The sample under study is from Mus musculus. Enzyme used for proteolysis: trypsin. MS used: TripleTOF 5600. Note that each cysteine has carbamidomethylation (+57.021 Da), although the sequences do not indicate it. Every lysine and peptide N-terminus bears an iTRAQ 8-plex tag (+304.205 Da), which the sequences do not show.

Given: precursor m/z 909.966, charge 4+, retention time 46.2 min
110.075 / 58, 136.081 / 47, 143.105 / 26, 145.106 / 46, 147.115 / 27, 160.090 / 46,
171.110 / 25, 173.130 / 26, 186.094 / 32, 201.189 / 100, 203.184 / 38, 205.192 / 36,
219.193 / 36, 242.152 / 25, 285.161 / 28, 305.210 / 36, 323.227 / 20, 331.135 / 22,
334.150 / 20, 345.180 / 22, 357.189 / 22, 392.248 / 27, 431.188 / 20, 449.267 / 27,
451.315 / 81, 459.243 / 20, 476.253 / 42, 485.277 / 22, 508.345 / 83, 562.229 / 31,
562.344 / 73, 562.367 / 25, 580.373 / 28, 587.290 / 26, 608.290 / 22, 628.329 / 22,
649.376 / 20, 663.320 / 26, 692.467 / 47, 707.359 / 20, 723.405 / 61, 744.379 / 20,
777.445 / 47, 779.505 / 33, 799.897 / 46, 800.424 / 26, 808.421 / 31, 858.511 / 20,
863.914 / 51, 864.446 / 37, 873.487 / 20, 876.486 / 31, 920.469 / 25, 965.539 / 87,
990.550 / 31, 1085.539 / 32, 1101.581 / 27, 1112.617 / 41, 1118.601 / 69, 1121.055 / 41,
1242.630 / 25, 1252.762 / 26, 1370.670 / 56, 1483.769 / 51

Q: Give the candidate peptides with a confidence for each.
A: SGLSQVNQHDIDQLQSDAVNAFGESLQK, 99%

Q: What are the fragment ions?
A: 965.539 = y6, 451.315 = y1, 562.344 = b3, 1118.601 = b8, 1370.670 = b10, 863.914 = b13++, 1483.769 = b11, 777.445 = b5, 692.467 = y3, 799.897 = b12++, 1112.617 = y7, 1121.055 = b18++, 305.210 = whole tag, 779.505 = y4, 1085.539 = b17++, 876.486 = b6, 990.550 = b7, 392.248 = b1, 449.267 = b2, 1101.581 = b8-NH3, 920.469 = b14++, 628.329 = b9++, 649.376 = b4, 858.511 = b6-H2O

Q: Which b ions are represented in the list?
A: b1, b2, b3, b4, b5, b6, b7, b8, b9, b10, b11, b12, b13, b14, b17 and b18.

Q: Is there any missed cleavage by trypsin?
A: Zero.